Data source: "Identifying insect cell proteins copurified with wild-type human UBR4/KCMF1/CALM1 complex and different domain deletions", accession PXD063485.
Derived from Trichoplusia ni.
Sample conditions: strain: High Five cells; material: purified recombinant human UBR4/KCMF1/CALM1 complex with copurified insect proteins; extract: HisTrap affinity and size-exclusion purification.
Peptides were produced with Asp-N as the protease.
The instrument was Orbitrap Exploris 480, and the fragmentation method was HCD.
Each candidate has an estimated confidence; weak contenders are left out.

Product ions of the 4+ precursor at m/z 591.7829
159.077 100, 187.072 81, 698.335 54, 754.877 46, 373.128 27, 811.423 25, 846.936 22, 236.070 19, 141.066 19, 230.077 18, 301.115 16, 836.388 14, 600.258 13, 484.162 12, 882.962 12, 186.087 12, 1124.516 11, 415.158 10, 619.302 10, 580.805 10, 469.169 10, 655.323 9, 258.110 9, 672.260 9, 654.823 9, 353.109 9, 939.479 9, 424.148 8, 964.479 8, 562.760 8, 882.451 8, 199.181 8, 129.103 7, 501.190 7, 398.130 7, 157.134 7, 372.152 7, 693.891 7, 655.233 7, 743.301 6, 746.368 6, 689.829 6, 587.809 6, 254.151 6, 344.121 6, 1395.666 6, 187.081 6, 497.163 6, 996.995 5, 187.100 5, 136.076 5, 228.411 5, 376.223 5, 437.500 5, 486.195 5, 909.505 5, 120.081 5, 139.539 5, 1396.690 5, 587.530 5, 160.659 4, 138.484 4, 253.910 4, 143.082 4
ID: DAANDNAALLSALC(+57.02)KHVVQHC(+57.02)G (0.99)
Modified residues: carbamidomethylation on C14 and carbamidomethylation on C21
Chemical formula: C97H158N32O33S2
Mass error: -3.6 ppm
Bond coverage: 18 of 21
Species: Trichoplusia ni
Order taken from the database: D1-A2, H16-V17, C21-G22
Fragment annotation:
mz,ion
143.082,int AA
159.077,a_2
186.087,int AN
187.072,b_2
230.077,int ND
236.070,y_2
258.110,b_3
301.115,int AND
344.121,int NDN
372.152,b_4
373.128,y_3
415.158,int ANDN
469.169,b_5-18
484.162,y_4-17
501.190,y_4
562.760,y_9^2
587.530,precursor-17^4
600.258,y_5
619.302,y_10^2
654.823,y_11^2
655.233,b_7-17
655.323,y_11^2 M+1
672.260,b_7
689.829,y_12-17^2
698.335,y_12^2
743.301,b_8
746.368,y_13-17^2
754.877,y_13^2
811.423,y_14^2
836.388,y_7
846.936,y_15^2
882.451,y_16^2
939.479,y_17^2
964.479,y_8
996.995,y_18^2
1124.516,y_9
1395.666,y_12